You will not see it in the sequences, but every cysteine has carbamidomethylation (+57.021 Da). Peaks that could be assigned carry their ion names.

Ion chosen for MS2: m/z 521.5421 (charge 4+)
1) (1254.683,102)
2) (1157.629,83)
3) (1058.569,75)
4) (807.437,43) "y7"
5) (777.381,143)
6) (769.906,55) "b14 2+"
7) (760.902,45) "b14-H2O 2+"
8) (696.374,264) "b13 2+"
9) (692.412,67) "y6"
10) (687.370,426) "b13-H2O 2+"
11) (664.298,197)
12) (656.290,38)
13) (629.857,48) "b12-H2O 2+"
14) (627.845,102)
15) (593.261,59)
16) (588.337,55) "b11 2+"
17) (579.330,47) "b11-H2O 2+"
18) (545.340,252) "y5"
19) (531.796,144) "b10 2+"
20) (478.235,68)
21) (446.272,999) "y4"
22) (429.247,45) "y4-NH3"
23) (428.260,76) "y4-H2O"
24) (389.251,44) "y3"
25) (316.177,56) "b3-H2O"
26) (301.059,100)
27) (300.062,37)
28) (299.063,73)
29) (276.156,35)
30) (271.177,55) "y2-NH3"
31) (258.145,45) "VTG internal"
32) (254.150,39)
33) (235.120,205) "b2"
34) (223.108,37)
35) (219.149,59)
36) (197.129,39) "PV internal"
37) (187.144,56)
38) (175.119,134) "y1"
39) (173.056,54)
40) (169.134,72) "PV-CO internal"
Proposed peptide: HPVTGRPLGFLTDFVGTLR
Confidence: high
Chemical formula: C96H151N27O25 | Calculated monoisotopic mass: 2082.1374 Da | Precursor mass error: +0.9 ppm | Intensity explained: 70% | Bonds covered: 9 of 18 | Organism: Myxococcus xanthus | Observed mass: 2082.139 Da

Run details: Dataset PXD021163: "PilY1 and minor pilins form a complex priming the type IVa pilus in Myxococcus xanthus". Organism(s): Myxococcus xanthus DK 1622. Sample conditions: strain: DK1622 derivative. For digestion, trypsin was used. The spectra were recorded on Q Exactive.